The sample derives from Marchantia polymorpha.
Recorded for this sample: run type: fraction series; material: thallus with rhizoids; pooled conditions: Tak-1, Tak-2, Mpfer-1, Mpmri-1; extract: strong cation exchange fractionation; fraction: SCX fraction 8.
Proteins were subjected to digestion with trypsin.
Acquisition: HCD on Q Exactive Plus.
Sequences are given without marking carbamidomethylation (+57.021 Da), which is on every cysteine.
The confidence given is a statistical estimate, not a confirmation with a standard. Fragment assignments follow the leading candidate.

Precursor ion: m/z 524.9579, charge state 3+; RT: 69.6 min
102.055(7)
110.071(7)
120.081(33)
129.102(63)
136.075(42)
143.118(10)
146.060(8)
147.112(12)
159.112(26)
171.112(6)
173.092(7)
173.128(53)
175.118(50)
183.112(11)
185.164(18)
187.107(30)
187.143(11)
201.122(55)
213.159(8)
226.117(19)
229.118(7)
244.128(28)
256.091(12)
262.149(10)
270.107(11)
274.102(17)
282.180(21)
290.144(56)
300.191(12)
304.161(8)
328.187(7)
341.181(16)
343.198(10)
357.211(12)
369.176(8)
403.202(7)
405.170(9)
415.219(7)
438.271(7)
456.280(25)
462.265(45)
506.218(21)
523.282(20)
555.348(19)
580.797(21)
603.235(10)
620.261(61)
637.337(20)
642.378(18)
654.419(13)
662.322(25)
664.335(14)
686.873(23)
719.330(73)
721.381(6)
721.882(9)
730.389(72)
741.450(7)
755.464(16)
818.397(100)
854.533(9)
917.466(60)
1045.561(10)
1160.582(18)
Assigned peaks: y1 (175.118) | y2 (290.144) | y3 (405.170) | y4 (506.218) | y5 (620.261) | y6 (719.330) | y7 (818.397) | y8 (917.466) | y9 (1045.561) | y9²⁺ (523.282) | y10 (1160.582) | y10²⁺ (580.797) | y11²⁺ (637.337) | y12²⁺ (686.873) | y13²⁺ (730.389) | b2 (201.122) | b3 (300.191) | b7 (755.464) | b8 (854.533) | y5-NH3 (603.235) | y13-H2O²⁺ (721.381) | b2-H2O (183.112) | b3-H2O (282.180) | a2 (173.128) | SV-CO internal (159.112) | VL-CO internal (185.164) | SV internal (187.107) | VL internal (213.159) | LD internal (229.118) | DK internal (244.128) | VLD internal (328.187) | DKV internal (343.198) | LDK internal (357.211) | SVLD internal (415.219) | VLDK internal (456.280) | y13-H2O²⁺ isotope (721.882)
Peptide: ISVLDKVVVNTDDR
Probability correct: 0.99
Close rivals: none
Theoretical neutral mass: 1571.8519 Da; Explained intensity: 68%; Bonds covered: 13 of 13; Protein match: Sedoheptulose-1,7-bisphosphatase, chloroplastic (AXG93_868s1570, A0A176VK27); Location: 351-364